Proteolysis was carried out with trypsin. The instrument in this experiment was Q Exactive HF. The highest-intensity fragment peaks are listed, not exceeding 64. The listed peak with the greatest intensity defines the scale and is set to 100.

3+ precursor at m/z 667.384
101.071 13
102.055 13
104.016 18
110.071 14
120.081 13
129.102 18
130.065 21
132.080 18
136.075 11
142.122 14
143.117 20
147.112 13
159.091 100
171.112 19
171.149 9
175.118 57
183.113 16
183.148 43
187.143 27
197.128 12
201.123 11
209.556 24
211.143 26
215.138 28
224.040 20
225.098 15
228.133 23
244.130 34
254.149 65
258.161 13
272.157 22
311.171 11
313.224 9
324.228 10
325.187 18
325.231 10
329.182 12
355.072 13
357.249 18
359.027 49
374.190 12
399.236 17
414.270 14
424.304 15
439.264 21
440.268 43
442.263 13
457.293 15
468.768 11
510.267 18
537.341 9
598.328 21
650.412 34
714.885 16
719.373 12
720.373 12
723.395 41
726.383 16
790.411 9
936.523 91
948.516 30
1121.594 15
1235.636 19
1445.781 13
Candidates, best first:
1) LTGIGLPINGQPLQGHSGIK 0.50
2) LTGLGLPINGQPLQGHSGIK 0.50
Neutral mass: 1999.130 Da
Annotated peaks for the first candidate:
- 147.112: y1+
- 598.328: y6+
- 726.383: y7+
- 936.523: y9+
- 468.768: y9++
- 1121.594: y11+
- 1235.636: y12+
- 1445.781: y14+
- 723.395: y14++
- 215.138: b2+
- 272.157: b3+
- 442.263: b5+
- 129.102: y1-H2O+
- 714.885: y14-NH3++
- 197.128: b2-H2O+
- 254.149: b3-H2O+
- 537.341: b6-H2O+
- 187.143: a2+
- 414.270: a5+
- 228.133: int. GIG
- 324.228: int. LPI
- 325.187: int. PIN
- 329.182: int. TGIG
- 510.267: int. PINGQ
- 101.071: imm. Q
- 110.071: imm. H